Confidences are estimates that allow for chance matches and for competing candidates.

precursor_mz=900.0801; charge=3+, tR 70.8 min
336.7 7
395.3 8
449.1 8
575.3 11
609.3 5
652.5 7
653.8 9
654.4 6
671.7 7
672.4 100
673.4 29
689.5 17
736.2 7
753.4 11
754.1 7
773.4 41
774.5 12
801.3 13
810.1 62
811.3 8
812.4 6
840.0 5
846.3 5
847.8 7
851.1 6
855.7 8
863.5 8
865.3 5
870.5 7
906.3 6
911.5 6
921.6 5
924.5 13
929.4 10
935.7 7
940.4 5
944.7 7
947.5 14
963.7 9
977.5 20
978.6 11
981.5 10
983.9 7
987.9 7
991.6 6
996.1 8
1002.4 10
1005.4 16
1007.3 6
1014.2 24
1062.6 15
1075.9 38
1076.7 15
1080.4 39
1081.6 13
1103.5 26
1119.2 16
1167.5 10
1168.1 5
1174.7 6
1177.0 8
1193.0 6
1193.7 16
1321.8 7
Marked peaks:
mz,ion
575.3,y5
672.4,y6 +P
773.4,y7 +T
977.5,y9 +GF
653.8,y12 2+ +NSQ
689.5,y13 2+ +A
753.4,y14 2+ +Q
810.1,y15 2+ +L
944.7,y18 2+ +IGV
1103.5,y21 2+ +DDS
609.3,b5
924.5,b8 +DSI
981.5,b9 +G
1080.4,b10 +V
1193.7,b11 +L
1321.8,b12 +Q
963.7,b18 2+
1014.2,b19 2+ +T
935.7,y18-H2O 2+
652.5,b12-H2O 2+
1062.6,b20 2+ or b10-H2O
673.4,y6 M+1
774.5,y7 M+1
978.6,y9 M+1
1081.6,b10 M+1
Proposed sequence: SMQFDDSIGVLQANSQGFTPPGMDR (high)
Modified residues: none
Molecular formula: C114H176N32O40S2
Matched intensity: 61%
Bond coverage: 13 of 24
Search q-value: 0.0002
Neutral mass: 2697.218 Da
Residues whose order the peaks leave open: S1-F4, D6-S7, N14-Q16, G17-F18, P21-R25

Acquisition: Species in the dataset: Mus musculus and Rattus norvegicus. Multi-epitope affinity purifications with many antibodies against synaptic proteins, using solubilized mouse brain membranes, were analysed by label-free MS to map trans-synaptic protein networks; IgG and target-knockout APs serve as negative controls. Knockdown of the tetraspanin T178B in cultured neurons tested its role in the Neurexin-T178-PTPR core module. Sample details: material: brain membrane fraction; treatment: affinity purification with anti-NRX1-3; method: Orbitrap Elite, CID top10. Digestion was done with trypsin. For these spectra the fragmentation method was CID. Low-resolution MS/MS; allow 0.5 m/z on fragment masses.